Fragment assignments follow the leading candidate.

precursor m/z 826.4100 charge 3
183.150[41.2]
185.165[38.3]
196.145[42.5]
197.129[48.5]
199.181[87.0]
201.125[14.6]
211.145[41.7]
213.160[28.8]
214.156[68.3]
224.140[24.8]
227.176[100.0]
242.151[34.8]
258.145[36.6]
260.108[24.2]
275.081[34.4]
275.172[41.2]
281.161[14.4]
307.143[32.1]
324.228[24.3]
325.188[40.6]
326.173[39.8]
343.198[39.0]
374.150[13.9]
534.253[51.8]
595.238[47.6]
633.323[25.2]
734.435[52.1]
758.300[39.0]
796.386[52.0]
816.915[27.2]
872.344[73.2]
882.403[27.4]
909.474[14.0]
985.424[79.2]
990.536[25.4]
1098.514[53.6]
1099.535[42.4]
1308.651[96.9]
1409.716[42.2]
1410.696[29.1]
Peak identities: [(307.143, "y2"), (324.228, "int. PLL"), (325.188, "int. QIT-H2O"), (343.198, "int. QIT"), (595.238, "y4"), (758.300, "y5"), (816.915, "y13-H2O 2+"), (872.344, "y6"), (985.424, "y7"), (1098.514, "y8"), (1308.651, "y10"), (1409.716, "y11")]
Potential peptides:
1) [+43.0058]-WIQLDQQITPLLLNYC[+57.0215]QC[+57.0215]K (90%)
Modifications: carbamylation on the N-terminus, carbamidomethylation on C16 and carbamidomethylation on C18
Calculated mass: 2476.2243 Da
Bond coverage: 8 of 18
Organism: Homo sapiens
Measured neutral mass: 2476.208 Da
Residues the ladder does not order: W1-I8, P10-L11, C16-Q17, C18-K19
Probable second peptide in the scan: LLVC[+57.0215]NIDGC[+57.0215]LTNGHIYVSGDQK [z=3] - b2 227.176, y2 275.172, y5 534.253, y6 633.323, y7 796.386, y8 909.474

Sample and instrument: The sample is from Homo sapiens. Sample details: material: colon mucosa biopsy (sigmoid); clinical group: ulcerative colitis (non-inflamed tissue); method: nanoLC C18, Q Exactive Plus, positive DDA, label-free. Tandem mass spectra were obtained by HCD.